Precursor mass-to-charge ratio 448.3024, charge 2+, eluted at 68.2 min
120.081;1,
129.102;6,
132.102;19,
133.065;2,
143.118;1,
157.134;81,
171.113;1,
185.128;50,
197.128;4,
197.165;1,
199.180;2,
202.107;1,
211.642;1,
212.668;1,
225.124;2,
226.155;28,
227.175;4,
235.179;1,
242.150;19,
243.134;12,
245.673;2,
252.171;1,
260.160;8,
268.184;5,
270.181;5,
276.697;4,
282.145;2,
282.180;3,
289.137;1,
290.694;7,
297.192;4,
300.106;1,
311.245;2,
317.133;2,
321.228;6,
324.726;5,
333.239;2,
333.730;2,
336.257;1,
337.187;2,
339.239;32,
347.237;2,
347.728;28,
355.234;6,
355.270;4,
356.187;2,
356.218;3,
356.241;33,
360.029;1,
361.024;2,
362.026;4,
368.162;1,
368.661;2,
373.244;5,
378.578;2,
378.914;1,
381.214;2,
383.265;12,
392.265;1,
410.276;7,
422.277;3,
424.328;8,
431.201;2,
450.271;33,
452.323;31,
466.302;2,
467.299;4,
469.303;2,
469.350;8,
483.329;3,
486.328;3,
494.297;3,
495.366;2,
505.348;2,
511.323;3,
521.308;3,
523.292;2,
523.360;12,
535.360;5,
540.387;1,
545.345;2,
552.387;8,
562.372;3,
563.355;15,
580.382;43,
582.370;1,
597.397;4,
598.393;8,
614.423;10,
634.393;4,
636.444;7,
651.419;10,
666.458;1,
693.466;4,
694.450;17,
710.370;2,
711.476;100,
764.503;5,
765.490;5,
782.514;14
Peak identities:
711.48	y6
157.13	a2
185.13	b2
580.38	int. PKILQ
356.24	y6(2+)
339.24	int. PKI
452.32	int. PKIL
226.16	int. PK
347.73	y6-NH3(2+)
132.10	y1
242.15	y2-H2O
694.45	y6-NH3
782.51	y7
243.13	y2-NH3
523.36	b5
614.42	y5
260.16	y2
410.28	b4
636.44	b6
355.23	y3-H2O
765.49	y7-NH3
764.50	b7
373.24	y3
597.40	y5-NH3
197.13	b4-NH3(2+)
355.27	int. KIL
227.18	int. IL
297.19	int. APK
282.18	b3
483.33	int. KILQ
486.33	y4
356.22	y3-NH3
495.37	a5
469.30	y4-NH3
199.18	int. IL-CO
505.35	b5-H2O
392.27	b4-H2O
Best hit: IAPKILQL
How sure: likely
Alternatives: IAPKLLQI, unlikely

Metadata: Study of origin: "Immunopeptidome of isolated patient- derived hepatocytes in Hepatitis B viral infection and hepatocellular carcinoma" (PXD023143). Species of origin: Homo sapiens. The workflow contained no protease digestion step. For these measurements the instrument was Orbitrap Fusion Lumos and fragmentation was done by HCD.